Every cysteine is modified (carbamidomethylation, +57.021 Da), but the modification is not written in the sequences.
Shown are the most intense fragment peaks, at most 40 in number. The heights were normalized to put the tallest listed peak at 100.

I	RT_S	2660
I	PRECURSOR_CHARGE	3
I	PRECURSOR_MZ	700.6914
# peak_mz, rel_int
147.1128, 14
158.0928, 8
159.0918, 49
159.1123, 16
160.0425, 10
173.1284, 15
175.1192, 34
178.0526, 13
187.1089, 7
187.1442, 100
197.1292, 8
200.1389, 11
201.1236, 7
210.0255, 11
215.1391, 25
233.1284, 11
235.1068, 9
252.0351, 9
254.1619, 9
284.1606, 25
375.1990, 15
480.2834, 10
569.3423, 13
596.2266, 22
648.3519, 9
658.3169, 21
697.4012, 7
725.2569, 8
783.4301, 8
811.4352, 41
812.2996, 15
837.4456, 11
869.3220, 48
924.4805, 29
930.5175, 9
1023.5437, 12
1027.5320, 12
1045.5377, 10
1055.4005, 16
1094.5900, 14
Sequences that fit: {"TLSVFSDGAQAVSGGKDFSVK": "90%"}
Modified residues: none
Formula: C92H146N24O32
Calculated mass: 2099.0535 Da
Precursor mass error: -0.5 ppm
Explained intensity: 34%
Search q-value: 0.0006
From protein: Methylosome protein WDR77 (XELAEV_18014570mg, A0A974DGJ3)
Protein positions: 120-140
Organism: Xenopus laevis
Ions assigned: 147.11 [y1], 187.14 [a2], 197.13 [b2-H2O], 215.14 [b2], 284.16 [b3-H2O], 480.28 [y4], 837.45 [y8], 924.48 [y9], 1023.54 [y10], 1094.59 [y11]

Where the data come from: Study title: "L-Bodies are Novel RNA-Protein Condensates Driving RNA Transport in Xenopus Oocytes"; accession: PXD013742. The sample was sourced from Xenopus laevis. Sample conditions: material: oocyte lysate, cross-linked, size-exclusion void-volume fractions; time: stage II oocyte. The protease here was trypsin. Which instrument? Q Exactive.